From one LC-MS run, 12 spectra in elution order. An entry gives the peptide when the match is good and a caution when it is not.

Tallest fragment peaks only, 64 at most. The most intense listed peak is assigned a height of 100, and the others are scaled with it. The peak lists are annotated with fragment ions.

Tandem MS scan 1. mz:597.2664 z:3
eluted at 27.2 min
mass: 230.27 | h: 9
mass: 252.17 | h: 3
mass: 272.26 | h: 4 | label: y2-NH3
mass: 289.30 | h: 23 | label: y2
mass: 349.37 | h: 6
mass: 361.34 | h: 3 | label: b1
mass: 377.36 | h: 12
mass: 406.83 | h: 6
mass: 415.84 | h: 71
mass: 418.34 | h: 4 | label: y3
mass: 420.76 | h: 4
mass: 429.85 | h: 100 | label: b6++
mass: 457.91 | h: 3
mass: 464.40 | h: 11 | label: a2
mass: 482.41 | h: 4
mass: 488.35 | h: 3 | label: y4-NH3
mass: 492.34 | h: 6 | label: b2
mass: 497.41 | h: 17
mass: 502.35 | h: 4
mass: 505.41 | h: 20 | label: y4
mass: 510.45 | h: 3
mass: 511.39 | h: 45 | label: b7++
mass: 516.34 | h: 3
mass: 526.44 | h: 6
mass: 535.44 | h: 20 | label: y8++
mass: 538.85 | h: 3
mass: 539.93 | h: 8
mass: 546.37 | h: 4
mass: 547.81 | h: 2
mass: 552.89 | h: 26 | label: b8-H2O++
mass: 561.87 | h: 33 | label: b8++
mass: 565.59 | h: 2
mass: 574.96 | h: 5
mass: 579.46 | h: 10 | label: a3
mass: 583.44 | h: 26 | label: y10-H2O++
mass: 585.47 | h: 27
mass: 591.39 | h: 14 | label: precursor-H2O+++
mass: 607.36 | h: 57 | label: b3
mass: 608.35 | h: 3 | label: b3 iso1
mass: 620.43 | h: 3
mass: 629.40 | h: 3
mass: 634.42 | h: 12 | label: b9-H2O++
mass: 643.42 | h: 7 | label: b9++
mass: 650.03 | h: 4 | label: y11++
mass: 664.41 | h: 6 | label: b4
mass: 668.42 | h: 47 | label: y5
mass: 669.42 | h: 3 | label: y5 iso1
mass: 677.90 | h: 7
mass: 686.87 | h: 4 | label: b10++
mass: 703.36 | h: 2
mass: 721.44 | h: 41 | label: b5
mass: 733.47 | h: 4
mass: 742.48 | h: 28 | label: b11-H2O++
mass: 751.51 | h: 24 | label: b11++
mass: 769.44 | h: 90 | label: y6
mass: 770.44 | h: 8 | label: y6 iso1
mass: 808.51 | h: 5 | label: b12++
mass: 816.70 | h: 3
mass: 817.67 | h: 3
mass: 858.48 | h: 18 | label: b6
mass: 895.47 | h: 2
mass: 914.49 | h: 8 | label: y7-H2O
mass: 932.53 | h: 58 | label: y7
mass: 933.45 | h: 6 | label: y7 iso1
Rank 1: [TMT6plex]-MMN[Deamidated]GGHYTYSENR, probability 98%

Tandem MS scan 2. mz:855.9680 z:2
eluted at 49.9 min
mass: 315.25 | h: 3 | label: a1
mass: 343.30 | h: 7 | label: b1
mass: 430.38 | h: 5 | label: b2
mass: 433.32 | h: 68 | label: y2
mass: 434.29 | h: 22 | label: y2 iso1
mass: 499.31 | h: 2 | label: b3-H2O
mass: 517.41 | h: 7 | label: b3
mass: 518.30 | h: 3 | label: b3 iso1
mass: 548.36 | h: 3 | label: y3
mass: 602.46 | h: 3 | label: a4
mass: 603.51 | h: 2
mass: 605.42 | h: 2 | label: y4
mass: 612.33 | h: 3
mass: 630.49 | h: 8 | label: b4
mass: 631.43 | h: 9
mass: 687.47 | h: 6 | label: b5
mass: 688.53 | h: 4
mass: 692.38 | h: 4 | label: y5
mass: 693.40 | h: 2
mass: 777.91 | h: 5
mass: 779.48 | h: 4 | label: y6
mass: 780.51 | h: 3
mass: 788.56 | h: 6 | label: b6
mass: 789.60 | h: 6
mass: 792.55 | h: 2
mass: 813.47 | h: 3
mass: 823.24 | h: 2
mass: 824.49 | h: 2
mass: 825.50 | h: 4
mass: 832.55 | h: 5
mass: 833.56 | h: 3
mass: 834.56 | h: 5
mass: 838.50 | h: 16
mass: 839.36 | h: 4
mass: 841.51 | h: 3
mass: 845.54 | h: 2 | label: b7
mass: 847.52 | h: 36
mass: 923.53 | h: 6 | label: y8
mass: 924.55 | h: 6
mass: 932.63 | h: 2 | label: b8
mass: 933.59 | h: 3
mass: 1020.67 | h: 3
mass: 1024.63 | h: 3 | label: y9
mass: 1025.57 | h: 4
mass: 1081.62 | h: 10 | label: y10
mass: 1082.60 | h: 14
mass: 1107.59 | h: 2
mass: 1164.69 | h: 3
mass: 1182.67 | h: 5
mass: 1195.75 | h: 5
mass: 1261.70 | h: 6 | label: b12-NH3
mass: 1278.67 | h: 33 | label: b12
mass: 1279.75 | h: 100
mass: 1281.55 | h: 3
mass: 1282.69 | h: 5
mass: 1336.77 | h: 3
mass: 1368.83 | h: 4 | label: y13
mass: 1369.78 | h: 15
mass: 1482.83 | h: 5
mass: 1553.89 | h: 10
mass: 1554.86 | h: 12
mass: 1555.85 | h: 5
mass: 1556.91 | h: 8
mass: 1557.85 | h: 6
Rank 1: [TMT6plex]-LSSLGTGSSSGN[Deamidated]GK[TMT6plex], probability 99%

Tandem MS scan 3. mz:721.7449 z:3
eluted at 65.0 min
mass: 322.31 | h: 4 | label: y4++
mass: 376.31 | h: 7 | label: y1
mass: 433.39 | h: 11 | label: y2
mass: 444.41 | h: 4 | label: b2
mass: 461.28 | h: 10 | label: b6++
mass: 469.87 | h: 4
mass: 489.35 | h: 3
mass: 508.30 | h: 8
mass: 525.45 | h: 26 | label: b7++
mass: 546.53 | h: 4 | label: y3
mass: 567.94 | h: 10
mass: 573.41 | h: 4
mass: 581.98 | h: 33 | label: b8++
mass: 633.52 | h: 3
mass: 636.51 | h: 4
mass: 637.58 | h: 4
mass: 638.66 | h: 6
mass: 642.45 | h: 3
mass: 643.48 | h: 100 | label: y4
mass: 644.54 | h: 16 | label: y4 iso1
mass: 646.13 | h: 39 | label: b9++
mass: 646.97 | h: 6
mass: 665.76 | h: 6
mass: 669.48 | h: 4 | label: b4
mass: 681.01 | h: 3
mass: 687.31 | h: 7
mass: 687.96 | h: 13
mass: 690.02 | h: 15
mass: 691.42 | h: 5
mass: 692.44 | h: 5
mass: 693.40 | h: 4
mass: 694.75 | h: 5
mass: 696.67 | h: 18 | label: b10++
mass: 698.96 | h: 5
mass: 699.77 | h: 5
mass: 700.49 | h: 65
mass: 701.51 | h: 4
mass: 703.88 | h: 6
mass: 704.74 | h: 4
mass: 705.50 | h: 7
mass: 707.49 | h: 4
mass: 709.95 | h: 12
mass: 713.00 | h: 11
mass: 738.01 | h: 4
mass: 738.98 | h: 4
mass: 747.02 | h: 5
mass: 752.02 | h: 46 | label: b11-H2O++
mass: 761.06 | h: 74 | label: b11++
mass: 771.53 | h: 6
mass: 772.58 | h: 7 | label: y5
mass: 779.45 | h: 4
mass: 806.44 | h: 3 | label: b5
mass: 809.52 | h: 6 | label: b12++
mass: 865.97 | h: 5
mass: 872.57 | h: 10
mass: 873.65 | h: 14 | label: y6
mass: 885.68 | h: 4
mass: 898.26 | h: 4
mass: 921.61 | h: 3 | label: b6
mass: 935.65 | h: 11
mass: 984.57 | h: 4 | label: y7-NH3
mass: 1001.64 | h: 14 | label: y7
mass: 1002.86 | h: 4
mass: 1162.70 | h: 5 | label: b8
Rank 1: [TMT6plex]-LTPQHDQIQTQ[Deamidated]PLGK[TMT6plex], probability 60%; else [TMT6plex]-LTPQHDQIQ[Deamidated]TQPLGK[TMT6plex], probability 35%
These differ only in where the modification sits.

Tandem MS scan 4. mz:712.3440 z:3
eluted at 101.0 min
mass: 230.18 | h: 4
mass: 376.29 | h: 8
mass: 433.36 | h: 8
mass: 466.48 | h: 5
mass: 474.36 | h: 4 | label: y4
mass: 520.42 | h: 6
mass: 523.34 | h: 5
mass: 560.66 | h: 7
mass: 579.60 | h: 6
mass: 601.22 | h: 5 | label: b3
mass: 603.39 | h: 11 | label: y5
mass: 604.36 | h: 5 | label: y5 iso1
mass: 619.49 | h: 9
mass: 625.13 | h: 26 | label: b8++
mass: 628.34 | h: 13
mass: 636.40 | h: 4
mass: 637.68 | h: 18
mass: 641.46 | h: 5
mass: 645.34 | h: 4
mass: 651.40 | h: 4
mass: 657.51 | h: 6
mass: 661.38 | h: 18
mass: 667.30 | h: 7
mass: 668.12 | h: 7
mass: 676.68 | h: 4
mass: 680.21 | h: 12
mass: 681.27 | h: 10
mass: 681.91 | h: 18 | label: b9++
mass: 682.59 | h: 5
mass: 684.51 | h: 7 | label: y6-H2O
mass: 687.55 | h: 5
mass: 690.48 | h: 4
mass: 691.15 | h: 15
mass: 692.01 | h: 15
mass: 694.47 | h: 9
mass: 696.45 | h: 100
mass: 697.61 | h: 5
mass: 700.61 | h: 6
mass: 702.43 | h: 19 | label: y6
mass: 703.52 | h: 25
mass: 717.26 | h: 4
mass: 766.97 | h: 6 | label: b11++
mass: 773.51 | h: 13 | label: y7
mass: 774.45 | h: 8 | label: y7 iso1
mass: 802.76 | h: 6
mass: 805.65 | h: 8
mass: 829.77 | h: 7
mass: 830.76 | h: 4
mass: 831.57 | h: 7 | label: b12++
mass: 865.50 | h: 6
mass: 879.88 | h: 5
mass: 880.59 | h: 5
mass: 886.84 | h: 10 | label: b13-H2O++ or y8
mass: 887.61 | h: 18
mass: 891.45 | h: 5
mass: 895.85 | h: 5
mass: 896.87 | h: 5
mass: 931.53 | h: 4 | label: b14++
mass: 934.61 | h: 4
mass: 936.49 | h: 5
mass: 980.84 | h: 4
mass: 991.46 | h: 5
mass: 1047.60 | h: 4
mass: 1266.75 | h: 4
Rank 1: [TMT6plex]-HSM[Oxidation]N[Deamidated]PFC[Carbamidomethyl]EIAVEEAVR, probability 90%

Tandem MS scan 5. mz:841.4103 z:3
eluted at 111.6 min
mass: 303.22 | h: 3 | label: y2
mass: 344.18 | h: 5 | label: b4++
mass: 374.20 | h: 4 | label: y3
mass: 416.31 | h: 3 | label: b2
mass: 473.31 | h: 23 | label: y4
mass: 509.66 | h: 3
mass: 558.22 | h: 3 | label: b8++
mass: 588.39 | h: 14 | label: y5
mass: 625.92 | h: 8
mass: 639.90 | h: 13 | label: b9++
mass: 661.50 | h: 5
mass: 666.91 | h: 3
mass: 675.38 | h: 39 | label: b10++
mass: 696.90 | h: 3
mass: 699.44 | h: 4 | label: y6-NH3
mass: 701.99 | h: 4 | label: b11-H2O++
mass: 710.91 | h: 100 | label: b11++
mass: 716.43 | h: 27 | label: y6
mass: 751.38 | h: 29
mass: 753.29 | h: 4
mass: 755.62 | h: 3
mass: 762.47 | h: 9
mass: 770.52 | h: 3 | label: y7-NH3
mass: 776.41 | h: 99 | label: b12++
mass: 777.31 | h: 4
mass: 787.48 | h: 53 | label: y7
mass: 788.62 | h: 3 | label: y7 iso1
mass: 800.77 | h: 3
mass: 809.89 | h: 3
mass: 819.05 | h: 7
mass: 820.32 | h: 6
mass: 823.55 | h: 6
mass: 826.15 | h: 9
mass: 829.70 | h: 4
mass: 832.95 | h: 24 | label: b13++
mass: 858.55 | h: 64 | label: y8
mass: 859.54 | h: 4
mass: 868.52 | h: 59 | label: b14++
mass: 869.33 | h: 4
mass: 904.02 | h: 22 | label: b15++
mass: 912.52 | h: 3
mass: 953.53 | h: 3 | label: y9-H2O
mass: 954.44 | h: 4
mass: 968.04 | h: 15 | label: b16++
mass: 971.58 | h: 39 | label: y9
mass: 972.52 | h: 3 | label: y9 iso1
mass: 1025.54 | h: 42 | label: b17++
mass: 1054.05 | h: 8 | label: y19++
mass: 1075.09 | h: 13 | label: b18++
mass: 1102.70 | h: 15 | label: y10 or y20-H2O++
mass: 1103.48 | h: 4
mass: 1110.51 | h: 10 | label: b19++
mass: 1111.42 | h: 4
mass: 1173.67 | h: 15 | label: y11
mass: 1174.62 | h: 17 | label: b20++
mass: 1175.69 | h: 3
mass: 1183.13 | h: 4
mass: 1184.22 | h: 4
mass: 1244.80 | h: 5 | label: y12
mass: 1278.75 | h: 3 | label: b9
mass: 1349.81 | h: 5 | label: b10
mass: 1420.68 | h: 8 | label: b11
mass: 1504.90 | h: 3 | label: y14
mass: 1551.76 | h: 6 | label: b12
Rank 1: [TMT6plex]-ADRDES[Formyl]SPYAAMLAAQDVAQR, probability 45%; else [TMT6plex]-ADRDESS[Formyl]PYAAMLAAQDVAQR, probability 45%
These differ only in where the modification sits.

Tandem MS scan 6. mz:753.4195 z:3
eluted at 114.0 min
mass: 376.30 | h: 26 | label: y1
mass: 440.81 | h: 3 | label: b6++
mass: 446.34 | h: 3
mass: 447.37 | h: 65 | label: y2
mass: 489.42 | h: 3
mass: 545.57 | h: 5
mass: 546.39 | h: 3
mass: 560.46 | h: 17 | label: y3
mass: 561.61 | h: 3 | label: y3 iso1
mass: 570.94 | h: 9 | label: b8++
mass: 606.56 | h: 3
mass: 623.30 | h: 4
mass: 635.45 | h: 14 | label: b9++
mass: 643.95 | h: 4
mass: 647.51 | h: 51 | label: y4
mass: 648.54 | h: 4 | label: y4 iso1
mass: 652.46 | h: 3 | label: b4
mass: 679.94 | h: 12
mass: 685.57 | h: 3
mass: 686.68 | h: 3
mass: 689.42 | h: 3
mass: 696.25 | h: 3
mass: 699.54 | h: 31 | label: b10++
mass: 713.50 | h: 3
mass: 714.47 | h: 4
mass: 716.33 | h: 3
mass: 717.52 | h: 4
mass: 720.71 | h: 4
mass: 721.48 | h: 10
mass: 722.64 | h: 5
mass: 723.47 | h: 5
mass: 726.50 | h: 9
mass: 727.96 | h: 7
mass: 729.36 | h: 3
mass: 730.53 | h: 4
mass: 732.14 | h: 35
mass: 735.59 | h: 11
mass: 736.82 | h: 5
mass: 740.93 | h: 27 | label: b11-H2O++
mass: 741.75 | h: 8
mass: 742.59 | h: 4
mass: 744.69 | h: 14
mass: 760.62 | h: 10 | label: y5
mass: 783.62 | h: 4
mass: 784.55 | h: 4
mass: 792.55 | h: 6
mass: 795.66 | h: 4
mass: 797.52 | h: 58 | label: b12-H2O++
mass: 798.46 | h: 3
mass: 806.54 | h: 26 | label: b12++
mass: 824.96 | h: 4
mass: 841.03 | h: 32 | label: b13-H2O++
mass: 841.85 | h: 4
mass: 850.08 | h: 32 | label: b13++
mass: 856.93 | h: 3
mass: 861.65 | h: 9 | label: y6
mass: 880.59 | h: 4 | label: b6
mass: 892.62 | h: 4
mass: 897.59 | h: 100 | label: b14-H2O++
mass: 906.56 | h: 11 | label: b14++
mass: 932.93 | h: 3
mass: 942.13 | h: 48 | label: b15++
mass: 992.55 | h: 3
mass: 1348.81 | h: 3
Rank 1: [TMT6plex]-TAIHEVMEQ[Deamidated]QTISIAK[TMT6plex], probability 85%; else [TMT6plex]-TAIHEVMEQQ[Deamidated]TISIAK[TMT6plex], probability 10%
These differ only in where the modification sits.

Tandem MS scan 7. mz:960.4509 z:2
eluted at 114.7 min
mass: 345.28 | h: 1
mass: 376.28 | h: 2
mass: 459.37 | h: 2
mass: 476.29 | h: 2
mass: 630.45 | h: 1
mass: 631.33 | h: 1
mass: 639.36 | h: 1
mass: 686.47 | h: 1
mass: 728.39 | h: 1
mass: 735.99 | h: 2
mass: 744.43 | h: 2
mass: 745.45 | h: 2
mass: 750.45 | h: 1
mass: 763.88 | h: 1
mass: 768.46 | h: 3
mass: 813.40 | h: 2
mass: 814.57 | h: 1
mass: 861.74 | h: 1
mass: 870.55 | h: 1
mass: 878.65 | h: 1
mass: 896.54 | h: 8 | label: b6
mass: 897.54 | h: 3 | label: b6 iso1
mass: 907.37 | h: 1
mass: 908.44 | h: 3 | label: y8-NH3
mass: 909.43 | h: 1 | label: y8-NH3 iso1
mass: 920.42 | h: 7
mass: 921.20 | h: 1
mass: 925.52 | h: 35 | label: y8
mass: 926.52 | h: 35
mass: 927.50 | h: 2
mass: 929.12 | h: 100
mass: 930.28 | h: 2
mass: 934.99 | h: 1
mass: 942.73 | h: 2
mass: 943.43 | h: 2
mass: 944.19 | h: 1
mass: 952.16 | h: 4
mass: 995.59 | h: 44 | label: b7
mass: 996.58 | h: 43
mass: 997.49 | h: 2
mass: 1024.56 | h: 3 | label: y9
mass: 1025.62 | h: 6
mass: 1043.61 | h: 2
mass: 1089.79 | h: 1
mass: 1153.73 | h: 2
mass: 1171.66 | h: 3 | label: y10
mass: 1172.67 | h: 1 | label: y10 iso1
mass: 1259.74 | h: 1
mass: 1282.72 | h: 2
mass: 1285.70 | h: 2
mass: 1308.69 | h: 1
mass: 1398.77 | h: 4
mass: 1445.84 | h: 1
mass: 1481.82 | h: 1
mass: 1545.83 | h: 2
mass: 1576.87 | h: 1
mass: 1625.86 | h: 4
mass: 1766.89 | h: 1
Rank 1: [TMT6plex]-DSETSFVPTNM[Oxidation]AVNY, probability 45%

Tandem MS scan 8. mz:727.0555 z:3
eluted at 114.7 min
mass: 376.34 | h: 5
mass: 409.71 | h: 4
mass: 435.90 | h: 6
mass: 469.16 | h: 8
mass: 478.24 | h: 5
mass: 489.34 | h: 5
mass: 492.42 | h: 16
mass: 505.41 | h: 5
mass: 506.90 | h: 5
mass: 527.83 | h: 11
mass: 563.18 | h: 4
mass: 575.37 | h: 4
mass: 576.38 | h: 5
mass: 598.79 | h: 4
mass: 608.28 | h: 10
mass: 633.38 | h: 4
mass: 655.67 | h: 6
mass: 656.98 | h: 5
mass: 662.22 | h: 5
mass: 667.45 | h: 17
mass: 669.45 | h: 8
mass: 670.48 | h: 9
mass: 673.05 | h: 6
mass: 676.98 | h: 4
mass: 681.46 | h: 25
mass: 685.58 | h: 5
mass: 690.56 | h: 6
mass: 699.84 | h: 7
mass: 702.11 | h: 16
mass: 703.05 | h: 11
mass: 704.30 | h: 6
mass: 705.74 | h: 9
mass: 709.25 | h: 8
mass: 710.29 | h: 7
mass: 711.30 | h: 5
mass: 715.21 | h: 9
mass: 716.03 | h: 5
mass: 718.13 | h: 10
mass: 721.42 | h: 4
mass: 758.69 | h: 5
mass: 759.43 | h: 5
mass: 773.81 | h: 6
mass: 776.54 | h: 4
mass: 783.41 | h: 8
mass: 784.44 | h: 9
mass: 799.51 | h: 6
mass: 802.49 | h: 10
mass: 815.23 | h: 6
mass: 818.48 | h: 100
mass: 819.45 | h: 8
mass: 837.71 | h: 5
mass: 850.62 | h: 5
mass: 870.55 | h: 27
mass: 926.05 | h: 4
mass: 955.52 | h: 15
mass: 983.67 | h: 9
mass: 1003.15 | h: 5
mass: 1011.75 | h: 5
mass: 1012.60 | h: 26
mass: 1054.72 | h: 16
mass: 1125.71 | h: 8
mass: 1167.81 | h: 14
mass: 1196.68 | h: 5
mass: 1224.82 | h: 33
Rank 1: no reliable match

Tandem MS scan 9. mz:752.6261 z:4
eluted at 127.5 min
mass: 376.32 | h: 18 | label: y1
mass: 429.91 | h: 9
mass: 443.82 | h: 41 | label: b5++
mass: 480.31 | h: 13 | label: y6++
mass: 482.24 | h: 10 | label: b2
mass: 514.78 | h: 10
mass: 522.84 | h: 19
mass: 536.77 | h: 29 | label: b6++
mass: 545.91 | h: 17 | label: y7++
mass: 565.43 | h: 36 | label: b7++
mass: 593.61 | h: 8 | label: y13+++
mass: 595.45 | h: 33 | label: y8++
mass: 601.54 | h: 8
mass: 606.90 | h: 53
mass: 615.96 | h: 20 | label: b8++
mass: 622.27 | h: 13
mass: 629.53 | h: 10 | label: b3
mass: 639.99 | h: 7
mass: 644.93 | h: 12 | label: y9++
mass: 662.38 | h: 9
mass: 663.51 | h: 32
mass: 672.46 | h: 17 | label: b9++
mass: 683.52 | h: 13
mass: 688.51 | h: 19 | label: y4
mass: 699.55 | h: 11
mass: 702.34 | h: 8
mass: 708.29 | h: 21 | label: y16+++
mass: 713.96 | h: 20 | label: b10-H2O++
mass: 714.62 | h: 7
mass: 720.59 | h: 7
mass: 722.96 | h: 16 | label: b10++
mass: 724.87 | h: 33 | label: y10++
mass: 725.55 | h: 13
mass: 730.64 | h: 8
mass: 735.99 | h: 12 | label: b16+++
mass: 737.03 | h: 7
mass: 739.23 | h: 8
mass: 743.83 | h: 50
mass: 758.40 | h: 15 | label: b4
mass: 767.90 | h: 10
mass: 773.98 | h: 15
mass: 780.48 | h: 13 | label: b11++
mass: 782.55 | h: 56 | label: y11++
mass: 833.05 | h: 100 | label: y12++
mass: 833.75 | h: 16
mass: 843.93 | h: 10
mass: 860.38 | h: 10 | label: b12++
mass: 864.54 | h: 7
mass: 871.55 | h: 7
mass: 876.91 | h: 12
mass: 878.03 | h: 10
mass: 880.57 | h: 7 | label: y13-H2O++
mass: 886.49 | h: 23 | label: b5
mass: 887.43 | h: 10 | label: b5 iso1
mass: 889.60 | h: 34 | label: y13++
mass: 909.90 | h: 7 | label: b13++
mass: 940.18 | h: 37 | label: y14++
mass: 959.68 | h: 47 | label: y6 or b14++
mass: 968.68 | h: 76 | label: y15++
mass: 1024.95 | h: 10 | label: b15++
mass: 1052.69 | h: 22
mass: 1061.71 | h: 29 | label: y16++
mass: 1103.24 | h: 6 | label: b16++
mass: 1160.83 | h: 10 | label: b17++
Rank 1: [TMT6plex]-S[Formyl]HFEQWGTLTDC[Carbamidomethyl]VVMRDPNTK[TMT6plex], probability 85%

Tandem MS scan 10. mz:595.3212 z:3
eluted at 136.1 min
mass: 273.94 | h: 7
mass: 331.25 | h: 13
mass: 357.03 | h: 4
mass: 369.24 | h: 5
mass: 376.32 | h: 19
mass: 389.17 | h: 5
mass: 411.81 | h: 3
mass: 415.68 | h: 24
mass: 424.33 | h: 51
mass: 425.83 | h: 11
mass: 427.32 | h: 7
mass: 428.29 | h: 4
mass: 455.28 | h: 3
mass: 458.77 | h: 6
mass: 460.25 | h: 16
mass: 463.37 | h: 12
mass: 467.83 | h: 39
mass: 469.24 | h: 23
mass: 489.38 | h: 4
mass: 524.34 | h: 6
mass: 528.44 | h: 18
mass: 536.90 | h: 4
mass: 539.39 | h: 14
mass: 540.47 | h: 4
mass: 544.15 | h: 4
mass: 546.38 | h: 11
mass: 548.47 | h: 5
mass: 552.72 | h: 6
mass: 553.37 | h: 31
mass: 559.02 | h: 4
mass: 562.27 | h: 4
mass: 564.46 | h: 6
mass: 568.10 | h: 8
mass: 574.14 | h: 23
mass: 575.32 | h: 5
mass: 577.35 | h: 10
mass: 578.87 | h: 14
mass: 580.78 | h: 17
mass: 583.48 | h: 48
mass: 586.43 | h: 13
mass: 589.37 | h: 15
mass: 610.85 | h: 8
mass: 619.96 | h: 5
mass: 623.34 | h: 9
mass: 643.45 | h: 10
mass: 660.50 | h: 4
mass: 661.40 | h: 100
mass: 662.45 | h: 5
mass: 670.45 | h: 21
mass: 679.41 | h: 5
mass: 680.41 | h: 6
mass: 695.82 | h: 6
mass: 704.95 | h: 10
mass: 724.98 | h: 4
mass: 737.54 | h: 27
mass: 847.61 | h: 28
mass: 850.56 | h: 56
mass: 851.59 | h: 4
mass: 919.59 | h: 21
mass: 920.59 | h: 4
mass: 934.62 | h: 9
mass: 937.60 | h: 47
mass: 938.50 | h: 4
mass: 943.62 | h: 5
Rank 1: unidentified

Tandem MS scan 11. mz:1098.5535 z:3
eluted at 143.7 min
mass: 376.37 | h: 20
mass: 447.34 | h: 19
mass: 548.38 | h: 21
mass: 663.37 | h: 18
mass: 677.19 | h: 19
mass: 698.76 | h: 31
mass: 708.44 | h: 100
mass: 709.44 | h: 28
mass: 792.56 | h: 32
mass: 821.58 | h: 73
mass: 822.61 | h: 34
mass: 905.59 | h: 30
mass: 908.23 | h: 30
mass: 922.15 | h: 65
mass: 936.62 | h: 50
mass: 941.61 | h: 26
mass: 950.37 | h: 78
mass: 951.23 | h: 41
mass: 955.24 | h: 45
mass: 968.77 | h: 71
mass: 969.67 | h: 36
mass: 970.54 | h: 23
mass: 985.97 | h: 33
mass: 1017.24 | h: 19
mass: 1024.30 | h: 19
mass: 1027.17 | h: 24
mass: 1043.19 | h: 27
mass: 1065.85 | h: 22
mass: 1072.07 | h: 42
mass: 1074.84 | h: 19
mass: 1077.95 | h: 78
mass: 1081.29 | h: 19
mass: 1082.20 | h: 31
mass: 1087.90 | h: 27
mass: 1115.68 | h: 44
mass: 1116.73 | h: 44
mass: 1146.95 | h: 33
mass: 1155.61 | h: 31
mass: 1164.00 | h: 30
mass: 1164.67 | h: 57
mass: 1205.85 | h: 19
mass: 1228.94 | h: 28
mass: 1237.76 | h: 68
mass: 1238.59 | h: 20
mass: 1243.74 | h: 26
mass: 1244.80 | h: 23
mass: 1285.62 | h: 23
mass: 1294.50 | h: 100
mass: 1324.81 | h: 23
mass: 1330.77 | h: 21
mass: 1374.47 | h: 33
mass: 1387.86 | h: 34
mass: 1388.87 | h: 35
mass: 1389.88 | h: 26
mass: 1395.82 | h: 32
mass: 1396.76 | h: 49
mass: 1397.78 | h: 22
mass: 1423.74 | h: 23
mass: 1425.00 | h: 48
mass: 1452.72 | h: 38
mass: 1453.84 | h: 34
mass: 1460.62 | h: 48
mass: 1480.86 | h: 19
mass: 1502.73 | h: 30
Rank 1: no peptide assigned

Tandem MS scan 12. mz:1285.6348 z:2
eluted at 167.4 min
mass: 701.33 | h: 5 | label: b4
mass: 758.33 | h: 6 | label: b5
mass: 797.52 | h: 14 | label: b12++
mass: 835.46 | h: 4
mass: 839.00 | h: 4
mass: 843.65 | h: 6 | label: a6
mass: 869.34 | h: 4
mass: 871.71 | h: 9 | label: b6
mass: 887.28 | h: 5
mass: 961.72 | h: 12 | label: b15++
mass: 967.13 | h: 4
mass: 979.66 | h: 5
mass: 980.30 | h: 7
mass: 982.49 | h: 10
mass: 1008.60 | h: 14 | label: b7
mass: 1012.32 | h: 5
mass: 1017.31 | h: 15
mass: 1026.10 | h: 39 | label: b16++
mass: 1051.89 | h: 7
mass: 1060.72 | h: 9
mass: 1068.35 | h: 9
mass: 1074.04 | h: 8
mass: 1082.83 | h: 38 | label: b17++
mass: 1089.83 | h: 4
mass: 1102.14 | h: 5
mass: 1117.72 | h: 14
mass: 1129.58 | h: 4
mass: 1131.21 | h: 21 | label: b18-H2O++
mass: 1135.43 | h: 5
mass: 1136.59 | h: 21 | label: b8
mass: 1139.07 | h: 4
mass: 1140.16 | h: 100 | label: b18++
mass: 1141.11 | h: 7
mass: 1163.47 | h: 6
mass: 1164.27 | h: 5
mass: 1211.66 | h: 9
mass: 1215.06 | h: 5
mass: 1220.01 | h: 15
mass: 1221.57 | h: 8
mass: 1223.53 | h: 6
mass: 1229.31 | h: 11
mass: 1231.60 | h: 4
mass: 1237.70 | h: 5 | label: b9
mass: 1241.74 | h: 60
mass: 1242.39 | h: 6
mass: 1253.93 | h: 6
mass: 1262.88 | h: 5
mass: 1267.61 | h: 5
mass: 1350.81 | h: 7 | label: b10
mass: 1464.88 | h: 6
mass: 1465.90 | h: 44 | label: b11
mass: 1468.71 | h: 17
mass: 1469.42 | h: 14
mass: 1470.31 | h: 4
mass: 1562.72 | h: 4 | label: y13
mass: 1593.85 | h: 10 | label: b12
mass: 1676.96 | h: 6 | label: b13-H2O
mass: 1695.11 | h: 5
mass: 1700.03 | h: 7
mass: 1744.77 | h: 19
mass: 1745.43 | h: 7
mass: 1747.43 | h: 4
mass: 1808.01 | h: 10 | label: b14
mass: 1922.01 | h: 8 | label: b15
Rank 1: [TMT6plex]-EENVGLHQTLDQTLNELN[Deamidated]C[Carbamidomethyl]I, probability 90%; else [TMT6plex]-EENVGLHQTLDQTLN[Deamidated]ELNC[Carbamidomethyl]I, probability 5%
These differ only in where the modification sits.

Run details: Biological source: Homo sapiens. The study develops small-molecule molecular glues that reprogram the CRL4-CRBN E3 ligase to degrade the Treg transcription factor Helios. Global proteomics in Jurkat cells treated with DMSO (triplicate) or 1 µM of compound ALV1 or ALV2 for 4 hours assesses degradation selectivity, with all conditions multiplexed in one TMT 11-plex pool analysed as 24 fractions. The sample: run type: fraction series; strain: Jurkat; material: cells; health: T-cell acute lymphoblastic leukemia cell line; time: 4 hours; tmt channels: vehicle (DMSO) x3, ALV1 1 µM, ALV2 1 µM; fraction: 17. Protease for the digest: trypsin. Spectra from Orbitrap Fusion Lumos, fragmentation method CID. Expect fragment mass errors of up to 0.5 m/z.